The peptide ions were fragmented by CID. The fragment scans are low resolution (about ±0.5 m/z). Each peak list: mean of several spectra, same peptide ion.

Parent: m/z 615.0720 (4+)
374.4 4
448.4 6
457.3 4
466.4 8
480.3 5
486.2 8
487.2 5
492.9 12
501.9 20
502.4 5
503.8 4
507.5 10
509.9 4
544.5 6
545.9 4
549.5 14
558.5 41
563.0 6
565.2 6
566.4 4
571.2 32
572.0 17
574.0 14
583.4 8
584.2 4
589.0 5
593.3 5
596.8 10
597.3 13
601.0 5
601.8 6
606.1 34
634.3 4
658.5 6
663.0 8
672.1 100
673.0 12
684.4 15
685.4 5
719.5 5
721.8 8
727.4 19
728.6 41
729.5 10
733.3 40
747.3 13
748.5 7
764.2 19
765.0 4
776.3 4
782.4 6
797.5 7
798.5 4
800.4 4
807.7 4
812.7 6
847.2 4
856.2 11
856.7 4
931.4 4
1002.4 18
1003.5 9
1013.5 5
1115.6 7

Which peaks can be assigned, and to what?
y5 583.4, y6 +T 684.4, y7 +I 797.5, y9 +SE 1013.5, y9^2 507.5, y12^2 +LSE 672.1, y13^2 +L 728.6, y14^2 +A 764.2, y16^2 +PS 856.2, y16^3 571.2, y20^3 733.3, b6 747.3, b8 +PS 931.4, b8^2 466.4, b9 +A 1002.4, b9^2 501.9, b10 +L 1115.6, b10^2 558.5, b12^2 +LS 658.5, y6 iso1 685.4, y7 iso1 798.5, b9 iso1 1003.5

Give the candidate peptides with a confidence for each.
LFFHSDPSALLSESEITSVIHK [99%]

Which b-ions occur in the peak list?
b6, b8, b9, b10 and b12.

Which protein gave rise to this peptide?
Putative glutamate--cysteine ligase regulatory subunit (SPCC737.06c, O94246), residues 226 to 247.

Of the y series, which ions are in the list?
y5, y6, y7, y9, y12, y13, y14, y16 and y20.